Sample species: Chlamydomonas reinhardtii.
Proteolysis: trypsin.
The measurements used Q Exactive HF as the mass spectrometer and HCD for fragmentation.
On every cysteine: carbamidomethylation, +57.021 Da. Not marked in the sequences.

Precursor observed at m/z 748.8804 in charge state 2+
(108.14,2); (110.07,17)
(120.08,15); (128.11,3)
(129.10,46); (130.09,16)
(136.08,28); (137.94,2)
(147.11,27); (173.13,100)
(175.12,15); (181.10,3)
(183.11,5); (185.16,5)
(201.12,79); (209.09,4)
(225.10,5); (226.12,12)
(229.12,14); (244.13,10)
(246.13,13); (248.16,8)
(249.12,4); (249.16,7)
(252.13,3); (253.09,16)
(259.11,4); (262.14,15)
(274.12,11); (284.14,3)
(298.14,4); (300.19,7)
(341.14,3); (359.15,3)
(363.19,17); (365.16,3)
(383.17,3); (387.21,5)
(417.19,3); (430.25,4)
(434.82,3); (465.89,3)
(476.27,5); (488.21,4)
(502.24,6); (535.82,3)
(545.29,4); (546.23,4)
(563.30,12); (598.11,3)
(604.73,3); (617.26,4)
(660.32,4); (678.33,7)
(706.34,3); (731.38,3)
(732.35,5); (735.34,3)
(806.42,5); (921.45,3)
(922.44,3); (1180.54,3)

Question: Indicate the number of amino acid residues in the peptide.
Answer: Residue count: 13.

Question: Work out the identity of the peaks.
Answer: 120.08 immonium F | 129.10 y1-H2O | 130.09 y1-NH3 | 147.11 y1 | 173.13 a2 | 183.11 b2-H2O | 201.12 b2 | 229.12 int. VE | 244.13 y2-H2O | 262.14 y2 | 300.19 b3 | 359.15 int. DKD | 363.19 y3 | 476.27 y4 | 502.24 b9-H2O++ | 545.29 y5-H2O | 563.30 y5 | 660.32 y6-H2O | 678.33 y6 | 806.42 y7 | 921.45 y8 | 1180.54 y10-NH3

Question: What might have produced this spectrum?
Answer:
- SLVEFDKDSLTDK (very strong)

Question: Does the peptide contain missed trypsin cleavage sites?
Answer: Missed cleavages: 1; C-terminal to K7.

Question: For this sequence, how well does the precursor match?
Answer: A theoretical m/z of 748.8776 puts the error at +3.8 ppm.

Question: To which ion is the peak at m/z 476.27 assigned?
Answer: m/z 476.27 represents y4, namely the last 4 residues (LTDK), charge 1+.